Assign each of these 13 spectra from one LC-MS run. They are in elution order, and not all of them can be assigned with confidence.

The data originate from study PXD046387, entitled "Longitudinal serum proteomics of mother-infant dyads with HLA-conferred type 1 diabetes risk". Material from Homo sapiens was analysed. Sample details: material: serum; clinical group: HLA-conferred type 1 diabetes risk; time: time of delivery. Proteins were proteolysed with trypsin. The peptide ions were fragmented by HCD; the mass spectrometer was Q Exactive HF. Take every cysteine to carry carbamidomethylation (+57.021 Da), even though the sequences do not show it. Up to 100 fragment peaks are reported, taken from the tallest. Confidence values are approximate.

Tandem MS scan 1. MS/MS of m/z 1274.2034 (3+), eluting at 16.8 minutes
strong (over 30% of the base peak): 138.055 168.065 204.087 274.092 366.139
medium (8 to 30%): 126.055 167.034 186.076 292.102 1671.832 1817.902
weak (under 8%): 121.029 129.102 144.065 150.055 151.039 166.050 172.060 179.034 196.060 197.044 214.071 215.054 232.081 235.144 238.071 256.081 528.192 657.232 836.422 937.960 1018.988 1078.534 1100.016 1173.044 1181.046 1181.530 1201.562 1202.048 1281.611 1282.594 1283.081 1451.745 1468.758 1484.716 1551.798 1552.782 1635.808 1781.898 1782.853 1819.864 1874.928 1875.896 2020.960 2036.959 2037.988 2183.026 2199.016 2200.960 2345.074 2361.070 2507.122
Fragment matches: none made
ID: unidentified

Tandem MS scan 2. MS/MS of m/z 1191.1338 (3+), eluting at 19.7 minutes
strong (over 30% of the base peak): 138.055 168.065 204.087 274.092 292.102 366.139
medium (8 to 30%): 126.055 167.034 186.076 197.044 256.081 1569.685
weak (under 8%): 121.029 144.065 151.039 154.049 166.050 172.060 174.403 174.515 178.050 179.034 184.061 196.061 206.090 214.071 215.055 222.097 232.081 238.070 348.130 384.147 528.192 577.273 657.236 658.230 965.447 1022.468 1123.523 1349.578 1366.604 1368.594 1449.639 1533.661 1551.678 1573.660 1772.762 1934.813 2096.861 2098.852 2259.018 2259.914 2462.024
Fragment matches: oxonium HexNAc (204.087), oxonium NeuAc-H2O (274.092), oxonium HexNAc fragment (138.055), oxonium HexNAc-2H2O (168.065), oxonium HexHexNAc (366.139), oxonium NeuAc (292.102), Y1 (1569.685), oxonium HexNAc-H2O (186.076), Y0 (1366.604), Y4 (2096.861), oxonium HexHexNAcNeuAc (657.236), oxonium HexNAc fragment (144.065), oxonium Hex2HexNAc (528.192), Y3 (1934.813), y9 (1123.523), Y2 (1772.762), y8 (1022.468), y7 (965.447), b4-H2O (384.147), y4 (577.273)
ID: N[+2204.7724]ETGPYQCEIR, probability 0.90
Mods: an N-glycan of composition HexNAc4Hex5NeuAc2 on N1

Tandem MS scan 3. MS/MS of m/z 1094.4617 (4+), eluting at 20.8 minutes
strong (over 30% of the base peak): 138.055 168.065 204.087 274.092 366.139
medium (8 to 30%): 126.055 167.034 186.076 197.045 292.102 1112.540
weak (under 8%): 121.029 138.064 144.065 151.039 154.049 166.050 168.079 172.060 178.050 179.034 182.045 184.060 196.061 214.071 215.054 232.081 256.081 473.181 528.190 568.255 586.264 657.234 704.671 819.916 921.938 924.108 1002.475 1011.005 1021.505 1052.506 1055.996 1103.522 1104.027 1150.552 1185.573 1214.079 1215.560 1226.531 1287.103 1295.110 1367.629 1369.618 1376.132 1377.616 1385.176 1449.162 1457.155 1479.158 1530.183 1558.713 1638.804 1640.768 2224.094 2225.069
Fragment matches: none made
ID: unassigned

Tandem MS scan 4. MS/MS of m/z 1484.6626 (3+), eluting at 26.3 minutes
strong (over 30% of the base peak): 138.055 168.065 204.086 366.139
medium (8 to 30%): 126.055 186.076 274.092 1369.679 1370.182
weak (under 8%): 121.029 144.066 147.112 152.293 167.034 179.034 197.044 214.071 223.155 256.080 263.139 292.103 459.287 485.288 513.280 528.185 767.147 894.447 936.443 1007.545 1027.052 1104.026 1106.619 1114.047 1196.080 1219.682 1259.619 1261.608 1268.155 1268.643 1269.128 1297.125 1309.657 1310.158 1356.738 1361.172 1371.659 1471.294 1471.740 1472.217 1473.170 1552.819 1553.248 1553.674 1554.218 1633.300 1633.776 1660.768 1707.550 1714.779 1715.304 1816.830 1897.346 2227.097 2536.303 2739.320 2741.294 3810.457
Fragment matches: oxonium HexNAc fragment (138.055), oxonium HexNAc (204.086), oxonium HexNAc-2H2O (168.065), oxonium HexHexNAc (366.139), Y1 2+ 13C (1370.182), oxonium HexNAc-H2O (186.076), Y1 2+ (1369.679), oxonium HexNAc fragment (144.066), b4 (513.280), b10 (1219.682), b9 (1106.619), b8 (1007.545), Y4 2+ (1633.300), b2 (263.139), Y0 2+ (1268.155), y8 (936.443), oxonium Hex2HexNAc (528.185), y1 (147.112), y4 (459.287), b11 (1356.738), b7 (894.447)
ID: VYIHPFHLVIHNESTCEQLAK plus an N-glycan near 1915 Da; its composition is open, taking the precursor as the M+2 isotope peak, probability 0.90

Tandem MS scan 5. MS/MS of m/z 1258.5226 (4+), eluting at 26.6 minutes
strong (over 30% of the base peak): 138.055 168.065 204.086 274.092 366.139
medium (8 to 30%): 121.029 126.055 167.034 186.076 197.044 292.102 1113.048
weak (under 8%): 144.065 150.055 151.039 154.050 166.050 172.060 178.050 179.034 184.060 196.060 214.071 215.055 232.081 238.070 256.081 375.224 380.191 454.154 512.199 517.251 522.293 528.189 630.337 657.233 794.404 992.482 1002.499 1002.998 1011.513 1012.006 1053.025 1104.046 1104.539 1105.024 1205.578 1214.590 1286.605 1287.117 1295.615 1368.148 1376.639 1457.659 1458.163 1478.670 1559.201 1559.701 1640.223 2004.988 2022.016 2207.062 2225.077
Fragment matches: oxonium HexNAc (204.086), oxonium NeuAc-H2O (274.092), oxonium HexNAc fragment (138.055), oxonium HexNAc-2H2O (168.065), oxonium HexHexNAc (366.139), oxonium NeuAc (292.102), oxonium HexNAc-H2O (186.076), Y1 2+ (1113.048), Y1 (2225.077), Y4 2+ (1376.639), oxonium HexNAc fragment (144.065), Y2 2+ (1214.590), oxonium HexHexNAcNeuAc (657.233), Y3 2+ (1295.615), oxonium Hex2HexNAc (528.189), Y0 2+ 13C (1012.006), Y5 2+ 13C (1458.163), y7 (794.404), Y0 2+ (1011.513), y4 (522.293), Y5 2+ (1457.659), b5 (630.337), b3 (380.191), y3 (375.224), Y0 (2022.016), b4 (517.251), oxonium HexHexNAcFuc (512.199)
ID: ELHHLQEQN[+3007.0580]VSNAFLDK as its M+2 isotope, probability 0.90
Mods: an N-glycan of composition HexNAc5Hex6Fuc1NeuAc3 on N9

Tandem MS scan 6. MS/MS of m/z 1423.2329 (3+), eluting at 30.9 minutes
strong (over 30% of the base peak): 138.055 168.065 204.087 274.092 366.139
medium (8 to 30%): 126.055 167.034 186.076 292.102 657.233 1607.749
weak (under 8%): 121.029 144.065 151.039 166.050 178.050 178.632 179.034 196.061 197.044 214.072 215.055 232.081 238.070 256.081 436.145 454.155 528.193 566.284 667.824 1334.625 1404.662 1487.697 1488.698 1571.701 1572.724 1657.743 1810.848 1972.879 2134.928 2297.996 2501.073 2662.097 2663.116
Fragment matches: none made
ID: no confident match

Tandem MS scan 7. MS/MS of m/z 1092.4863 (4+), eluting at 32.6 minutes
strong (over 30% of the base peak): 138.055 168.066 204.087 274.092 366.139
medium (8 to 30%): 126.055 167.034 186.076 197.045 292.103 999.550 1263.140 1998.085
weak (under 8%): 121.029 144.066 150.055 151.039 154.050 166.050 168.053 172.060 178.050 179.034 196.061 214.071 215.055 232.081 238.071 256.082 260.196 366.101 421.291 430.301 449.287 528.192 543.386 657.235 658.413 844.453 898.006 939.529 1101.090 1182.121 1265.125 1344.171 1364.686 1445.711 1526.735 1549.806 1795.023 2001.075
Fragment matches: oxonium HexNAc (204.087), oxonium HexNAc fragment (138.055), oxonium HexNAc-2H2O (168.066), oxonium HexHexNAc (366.139), oxonium NeuAc-H2O (274.092), oxonium HexNAc-H2O (186.076), oxonium NeuAc (292.103), Y1 2+ (999.550), Y4 2+ (1263.140), Y1 (1998.085), Y3 2+ (1182.121), oxonium HexNAc fragment (144.066), y5 (543.386), Y2 2+ (1101.090), b4 (449.287), oxonium HexHexNAcNeuAc (657.235), Y5 2+ (1344.171), oxonium Hex2HexNAc (528.192), a4 (421.291), y4 (430.301), Y0 (1795.023), Y0 2+ (898.006), y6 (658.413), y2 (260.196)
ID: VVLHPN[+2569.9046]YSQVDIGLIK as its M+2 isotope, probability 0.90
Mods: an N-glycan of composition HexNAc5Hex6NeuAc2 on N6

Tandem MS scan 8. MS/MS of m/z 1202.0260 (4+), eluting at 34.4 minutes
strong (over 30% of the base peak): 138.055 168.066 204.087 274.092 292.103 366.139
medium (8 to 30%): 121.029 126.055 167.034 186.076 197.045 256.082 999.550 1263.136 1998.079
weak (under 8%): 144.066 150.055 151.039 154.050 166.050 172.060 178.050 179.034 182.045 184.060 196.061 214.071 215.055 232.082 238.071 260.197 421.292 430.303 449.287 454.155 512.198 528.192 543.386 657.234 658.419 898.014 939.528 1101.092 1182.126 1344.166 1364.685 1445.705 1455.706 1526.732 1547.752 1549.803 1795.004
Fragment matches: oxonium HexNAc (204.087), oxonium HexHexNAc (366.139), oxonium HexNAc fragment (138.055), oxonium HexNAc-2H2O (168.066), oxonium HexNAc-H2O (186.076), Y1 2+ (999.550), Y4 2+ (1263.136), Y1 (1998.079), Y3 2+ (1182.126), y5 (543.386), Y2 2+ (1101.092), b4 (449.287), oxonium HexNAc fragment (144.066), oxonium Hex2HexNAc (528.192), Y5 2+ (1344.166), y4 (430.303), a4 (421.292), oxonium HexHexNAcFuc (512.198), Y0 (1795.004), Y0 2+ (898.014), y2 (260.197), y6 (658.419)
ID: VVLHPNYSQVDIGLIK, glycosylated (about 3010 Da of glycan, composition uncertain), probability 0.90

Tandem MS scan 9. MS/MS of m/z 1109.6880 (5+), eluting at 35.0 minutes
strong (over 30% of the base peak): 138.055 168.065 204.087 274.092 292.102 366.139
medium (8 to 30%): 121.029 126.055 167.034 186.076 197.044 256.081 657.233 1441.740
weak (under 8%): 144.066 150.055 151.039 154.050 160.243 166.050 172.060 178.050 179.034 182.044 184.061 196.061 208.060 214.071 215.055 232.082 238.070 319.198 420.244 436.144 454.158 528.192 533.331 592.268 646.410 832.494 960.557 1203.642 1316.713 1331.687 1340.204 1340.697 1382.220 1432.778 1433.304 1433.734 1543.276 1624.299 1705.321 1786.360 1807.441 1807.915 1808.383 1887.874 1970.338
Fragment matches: oxonium HexNAc (204.087), oxonium HexNAc fragment (138.055), oxonium HexHexNAc (366.139), oxonium HexNAc-2H2O (168.065), oxonium HexNAc-H2O (186.076), Y1 2+ (1441.740), Y4 2+ (1705.321), oxonium HexNAc fragment (144.066), y10 (1203.642), Y3 2+ (1624.299), Y2 2+ (1543.276), Y0 2+ 13C (1340.697), oxonium Hex2HexNAc (528.192), y4 (420.244), y6 (646.410), y7 (832.494), y5 (533.331), y3 (319.198), y11 (1316.713), y8 (960.557), Y5 2+ (1786.360), Y0 2+ (1340.204), b5 (592.268)
ID: MVSHHNLTTGATLINEQWLLTTAK with an N-glycan of about 2864 Da, composition not settled, taking the precursor as the M+1 isotope peak, probability 0.90

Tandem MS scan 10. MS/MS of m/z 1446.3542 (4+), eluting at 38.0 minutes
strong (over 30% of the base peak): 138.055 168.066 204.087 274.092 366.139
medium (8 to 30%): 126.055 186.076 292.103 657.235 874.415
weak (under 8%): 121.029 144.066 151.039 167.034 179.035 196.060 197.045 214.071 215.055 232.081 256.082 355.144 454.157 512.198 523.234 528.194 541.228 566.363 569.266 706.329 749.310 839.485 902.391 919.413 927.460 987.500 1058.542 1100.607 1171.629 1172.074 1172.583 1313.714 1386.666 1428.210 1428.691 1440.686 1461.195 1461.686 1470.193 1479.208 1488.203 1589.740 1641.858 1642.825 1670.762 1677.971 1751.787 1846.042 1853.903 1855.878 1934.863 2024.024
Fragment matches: oxonium HexNAc (204.087), oxonium HexHexNAc (366.139), oxonium HexNAc fragment (138.055), oxonium HexNAc-2H2O (168.066), oxonium HexNAc-H2O (186.076), y8 (874.415), Y1 2+ (1488.203), Y0 2+ (1386.666), y18 (1853.903), oxonium HexNAc fragment (144.066), y13 (1313.714), oxonium Hex2HexNAc (528.194), y9 (987.500), y23 2+ 13C (1172.583), y18 2+ (927.460), y10 (1058.542), y20 (2024.024), y16 (1641.858), b9 (919.413), y23 2+ (1172.074), oxonium HexHexNAcFuc (512.198), b9-NH3 (902.391), y11 (1171.629), Y2 2+ (1589.740), b7 (749.310), Y4 2+ (1751.787), y6 (706.329), Y3 2+ (1670.762), y5 (569.266), internal-PDNVD (541.228)
ID: NISDGFDGIPDNVDAALALPAHSYSGR, glycosylated (about 3010 Da of glycan, composition uncertain), probability 0.90

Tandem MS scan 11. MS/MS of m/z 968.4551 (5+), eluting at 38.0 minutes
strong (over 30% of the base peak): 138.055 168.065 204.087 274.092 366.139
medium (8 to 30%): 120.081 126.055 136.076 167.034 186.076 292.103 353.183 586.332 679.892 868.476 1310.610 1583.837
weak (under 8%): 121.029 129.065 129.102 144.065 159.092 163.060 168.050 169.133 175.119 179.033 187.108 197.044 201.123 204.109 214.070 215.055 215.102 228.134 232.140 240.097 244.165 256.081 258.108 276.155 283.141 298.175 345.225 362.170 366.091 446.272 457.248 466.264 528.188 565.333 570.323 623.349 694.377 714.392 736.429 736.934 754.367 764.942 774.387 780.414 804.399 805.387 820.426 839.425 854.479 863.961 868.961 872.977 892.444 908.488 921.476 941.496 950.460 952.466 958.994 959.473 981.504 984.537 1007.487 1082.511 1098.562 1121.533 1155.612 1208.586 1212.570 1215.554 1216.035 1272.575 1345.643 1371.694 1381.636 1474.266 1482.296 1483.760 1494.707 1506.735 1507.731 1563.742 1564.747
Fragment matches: oxonium HexNAc (204.087), oxonium HexNAc fragment (138.055), oxonium HexNAc-2H2O (168.065), oxonium NeuAc-H2O (274.092), oxonium HexHexNAc (366.139), oxonium HexNAc-H2O (186.076), Y1 2+ (1583.837), oxonium NeuAc (292.103), b12 2+ (679.892), Y0 2+ (1482.296), y1 (175.119), y8 (921.476), b11 2+ (623.349), b13 2+ 13C (736.934), y7 (820.426), b17 2+ (908.488), internal-NL (228.134), oxonium HexNAc fragment (144.065), b14 2+ (764.942), oxonium Hex2HexNAc (528.188), b16 2+ (872.977), b13 2+ (736.429), y3 (345.225), b16-H2O 2+ (863.961), b2 (201.123), y4 (446.272)
ID: LSLHRPALEDLLLGSEAN[+1872.6505]LTCTLTGLR as its M+2 isotope, probability 0.90
Mods: an N-glycan of composition HexNAc3Hex6NeuAc1 on N18

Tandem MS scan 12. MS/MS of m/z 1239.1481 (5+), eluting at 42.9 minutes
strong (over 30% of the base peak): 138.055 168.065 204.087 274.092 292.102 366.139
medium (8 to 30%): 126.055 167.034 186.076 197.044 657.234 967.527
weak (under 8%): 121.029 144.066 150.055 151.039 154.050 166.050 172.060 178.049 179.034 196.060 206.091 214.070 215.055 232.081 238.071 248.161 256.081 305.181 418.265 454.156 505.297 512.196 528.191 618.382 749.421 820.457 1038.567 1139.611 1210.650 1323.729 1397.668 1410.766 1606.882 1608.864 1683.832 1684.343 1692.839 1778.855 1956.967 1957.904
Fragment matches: none made
ID: no reliable match

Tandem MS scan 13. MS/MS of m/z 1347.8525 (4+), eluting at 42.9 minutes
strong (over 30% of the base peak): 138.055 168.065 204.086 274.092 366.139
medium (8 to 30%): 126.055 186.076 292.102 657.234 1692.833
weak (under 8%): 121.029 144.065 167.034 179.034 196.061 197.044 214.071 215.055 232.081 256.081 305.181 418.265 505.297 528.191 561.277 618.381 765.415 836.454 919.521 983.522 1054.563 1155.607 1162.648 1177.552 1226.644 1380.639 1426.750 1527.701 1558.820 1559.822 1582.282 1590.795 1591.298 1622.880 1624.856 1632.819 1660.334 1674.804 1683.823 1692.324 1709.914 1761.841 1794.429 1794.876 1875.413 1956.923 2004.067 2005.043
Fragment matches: none made
ID: no reliable match